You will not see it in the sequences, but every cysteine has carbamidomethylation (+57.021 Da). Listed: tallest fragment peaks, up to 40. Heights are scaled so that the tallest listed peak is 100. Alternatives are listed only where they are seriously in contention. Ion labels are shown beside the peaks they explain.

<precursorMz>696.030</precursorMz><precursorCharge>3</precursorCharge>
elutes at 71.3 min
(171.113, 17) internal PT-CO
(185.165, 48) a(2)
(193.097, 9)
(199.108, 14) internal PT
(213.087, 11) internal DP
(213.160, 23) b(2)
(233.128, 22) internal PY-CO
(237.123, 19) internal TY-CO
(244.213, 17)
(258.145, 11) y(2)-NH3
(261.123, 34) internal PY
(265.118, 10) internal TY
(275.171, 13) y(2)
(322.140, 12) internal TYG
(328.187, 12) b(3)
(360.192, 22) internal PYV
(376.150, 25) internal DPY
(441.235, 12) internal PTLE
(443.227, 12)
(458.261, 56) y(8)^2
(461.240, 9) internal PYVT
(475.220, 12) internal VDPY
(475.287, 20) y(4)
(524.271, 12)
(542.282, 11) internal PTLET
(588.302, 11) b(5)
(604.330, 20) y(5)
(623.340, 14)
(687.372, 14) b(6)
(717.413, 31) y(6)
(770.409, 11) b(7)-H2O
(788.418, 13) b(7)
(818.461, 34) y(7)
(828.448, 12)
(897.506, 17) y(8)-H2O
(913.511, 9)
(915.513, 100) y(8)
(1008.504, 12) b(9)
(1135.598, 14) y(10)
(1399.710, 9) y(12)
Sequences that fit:
- LVDPYVTYGYPTLETVQK [very high, 99%]
PTMs: none
Chemical formula: C98H148N20O30
Intensity explained: 89%
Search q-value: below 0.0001
Order taken from the database: L1-V2, P4-Y5, T15-V16, Q17-K18

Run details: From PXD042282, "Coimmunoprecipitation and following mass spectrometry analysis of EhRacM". Derived from Entamoeba histolytica HM-1:IMSS. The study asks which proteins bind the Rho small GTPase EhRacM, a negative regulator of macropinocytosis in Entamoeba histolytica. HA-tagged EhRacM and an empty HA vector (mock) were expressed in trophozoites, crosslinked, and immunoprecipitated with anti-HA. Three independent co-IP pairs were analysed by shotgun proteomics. The enzyme used for digestion was trypsin. Mass spectrometer: Orbitrap Fusion Lumos.